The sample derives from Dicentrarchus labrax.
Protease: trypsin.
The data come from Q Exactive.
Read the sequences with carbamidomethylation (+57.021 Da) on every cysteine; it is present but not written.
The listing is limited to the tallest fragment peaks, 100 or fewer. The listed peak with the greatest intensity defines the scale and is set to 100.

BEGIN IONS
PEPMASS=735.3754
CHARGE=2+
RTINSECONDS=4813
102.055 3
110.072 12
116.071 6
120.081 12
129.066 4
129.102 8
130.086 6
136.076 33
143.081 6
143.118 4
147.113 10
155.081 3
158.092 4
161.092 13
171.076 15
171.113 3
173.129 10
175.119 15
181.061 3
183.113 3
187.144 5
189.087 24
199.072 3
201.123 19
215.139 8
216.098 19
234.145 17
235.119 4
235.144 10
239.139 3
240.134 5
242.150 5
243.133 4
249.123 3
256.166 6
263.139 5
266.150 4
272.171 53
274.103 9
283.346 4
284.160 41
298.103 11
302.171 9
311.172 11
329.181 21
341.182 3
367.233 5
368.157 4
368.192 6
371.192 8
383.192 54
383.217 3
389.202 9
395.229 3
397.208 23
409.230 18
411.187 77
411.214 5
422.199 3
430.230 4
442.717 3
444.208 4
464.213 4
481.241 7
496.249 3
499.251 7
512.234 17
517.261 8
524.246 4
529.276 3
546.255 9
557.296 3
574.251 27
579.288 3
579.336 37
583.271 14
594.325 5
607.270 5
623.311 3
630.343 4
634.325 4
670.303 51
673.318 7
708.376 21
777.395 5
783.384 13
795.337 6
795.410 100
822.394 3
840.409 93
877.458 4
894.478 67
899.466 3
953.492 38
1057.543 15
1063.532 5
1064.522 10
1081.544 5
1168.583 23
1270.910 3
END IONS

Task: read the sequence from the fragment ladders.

The 2+ precursor at m/z 735.3754 corresponds to a neutral mass of 1468.736 Da.

y series | from C-terminus | start H2O + H+ (19.018):
y1 147.113: +128.095 = K
y2 234.145: +87.032 = S
y3 397.208: +163.063 = Y
y4 512.234: +115.026 = D
y5 583.271: +71.037 = A
y6 670.303: +87.032 = S
y7 783.384: +113.081 = L/I
y8 840.409: +57.025 = G
y9 953.492: +113.083 = L/I
y10 1081.544: +128.052 = Q
y11 1168.583: +87.039 = S
Beyond the last y ion, up to the whole peptide (MH+): 301.16 = a stretch that the mass alone does not identify

Starting from a proton (1.007), the b series reads from the N-terminus:
b2 189.087: +188.080 = possibly G + M, or S + T (order not shown)
b3 302.171: +113.084 = L/I
b4 389.202: +87.031 = S
b5 517.261: +128.059 = Q
b6 630.343: +113.082 = L/I

These steps get as far as (188.080 Da)LSQLGLSADYSK, leaving the gaps open. Any L could be I.

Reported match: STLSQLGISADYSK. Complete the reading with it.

188.080 Da is ST, whose residues add up to 188.080.
Calculated mass 1468.741 Da; observed 1468.736 Da.

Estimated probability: 0.99
Peak identities: y1 +K 147.113, y2 +S 234.145, y3 +Y 397.208, y4 +D 512.234, y5 +A 583.271, y6 +S 670.303, y7 +I 783.384, y8 +G 840.409, y9 +L 953.492, y10 +Q 1081.544, y11 +S 1168.583, b2 +ST 189.087, b3 +L 302.171, b4 +S 389.202, b5 +Q 517.261, b6 +L 630.343, y1-H2O 129.102, y1-NH3 130.086, y7-H2O 2+ 383.192, y8-H2O 822.394, y10-H2O 1063.532, y10-NH3 1064.522, b2-H2O 171.076, b3-H2O 284.160, b4-H2O 371.192, b5-H2O 499.251, a2 161.092, int. LG-CO 143.118, int. LG 171.113, int. LS-CO 173.129, int. LS-H2O 183.113, int. TL-CO 187.144, int. LS 201.123, int. TL 215.139, int. SQ 216.098, int. QL 242.150, int. SAD 274.103, int. LSQ-H2O 311.172, int. LSQ 329.181, int. TLSQ 430.230, imm(Y) 136.076